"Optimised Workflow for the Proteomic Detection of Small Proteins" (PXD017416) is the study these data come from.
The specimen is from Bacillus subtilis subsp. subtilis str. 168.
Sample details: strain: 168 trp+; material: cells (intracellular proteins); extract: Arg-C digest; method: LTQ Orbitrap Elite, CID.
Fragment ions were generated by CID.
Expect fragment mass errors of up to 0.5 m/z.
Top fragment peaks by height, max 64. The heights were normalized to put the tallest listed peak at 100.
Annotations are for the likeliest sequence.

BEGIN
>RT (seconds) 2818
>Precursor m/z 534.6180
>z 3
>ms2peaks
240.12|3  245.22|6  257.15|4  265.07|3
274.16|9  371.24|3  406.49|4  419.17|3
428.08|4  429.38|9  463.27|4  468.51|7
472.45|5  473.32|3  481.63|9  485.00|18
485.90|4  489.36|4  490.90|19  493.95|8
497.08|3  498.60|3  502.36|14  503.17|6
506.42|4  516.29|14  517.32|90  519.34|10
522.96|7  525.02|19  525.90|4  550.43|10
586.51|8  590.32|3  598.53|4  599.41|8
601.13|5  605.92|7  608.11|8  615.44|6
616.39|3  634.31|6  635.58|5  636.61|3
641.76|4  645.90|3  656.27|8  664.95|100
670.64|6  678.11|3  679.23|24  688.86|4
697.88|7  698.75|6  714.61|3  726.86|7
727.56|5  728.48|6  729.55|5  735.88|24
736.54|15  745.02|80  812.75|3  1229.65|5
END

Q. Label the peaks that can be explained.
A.
  245.22 y2
  274.16 b2
  371.24 b3-NH3
  429.38 y7²⁺
  490.90 b12³⁺ or y12-H2O³⁺
  493.95 y8²⁺
  502.36 y4
  550.43 y9²⁺
  608.11 y10²⁺
  656.27 y11-H2O²⁺ or y11-NH3²⁺
  664.95 y11²⁺
  679.23 b11²⁺
  735.88 b12²⁺ or y12-H2O²⁺
  745.02 y12²⁺
  1229.65 b10

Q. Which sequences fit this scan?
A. LC[Carbamidomethyl]NDLEKNLEKIL
Est. probability: 99%

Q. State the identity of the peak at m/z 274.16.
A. The peak at m/z 274.16 is assigned to b2, which represents the first 2 residues (LC), charge 1+.

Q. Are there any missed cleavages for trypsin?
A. 2 found, after K7 and K11.

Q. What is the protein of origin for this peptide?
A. Uncharacterized protein YbcI (ybcI, O34380), residues 112 to 124.